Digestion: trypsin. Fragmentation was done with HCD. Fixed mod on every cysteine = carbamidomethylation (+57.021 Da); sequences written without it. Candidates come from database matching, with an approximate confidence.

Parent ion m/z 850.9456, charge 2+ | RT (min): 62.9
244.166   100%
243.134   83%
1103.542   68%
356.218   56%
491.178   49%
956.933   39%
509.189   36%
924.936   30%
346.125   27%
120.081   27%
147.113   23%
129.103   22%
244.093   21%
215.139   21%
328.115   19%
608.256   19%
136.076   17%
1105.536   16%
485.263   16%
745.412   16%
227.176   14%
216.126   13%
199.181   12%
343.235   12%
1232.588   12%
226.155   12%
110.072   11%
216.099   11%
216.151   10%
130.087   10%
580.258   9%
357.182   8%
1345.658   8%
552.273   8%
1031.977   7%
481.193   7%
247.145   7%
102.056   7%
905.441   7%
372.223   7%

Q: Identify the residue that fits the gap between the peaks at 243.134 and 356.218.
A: Between the peaks lies a gap of 113.084, matching leucine or isoleucine (L/I), for which the residue mass is 113.084.

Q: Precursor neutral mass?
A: 1699.877 Da, obtained as 2 × (m/z − 1.00728).

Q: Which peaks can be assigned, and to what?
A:
102.056  immonium E
129.103  y_1-H2O
130.087  y_1-NH3
147.113  y_1
215.139  a_2
243.134  b_2
356.218  b_3
485.263  int(ELLE)
552.273  y_10++
745.412  y_7
905.441  y_8
1103.542  y_10
1232.588  y_11
1345.658  y_12

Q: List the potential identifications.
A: IELLEPTCPESTIAK
Confidence in the match: near certain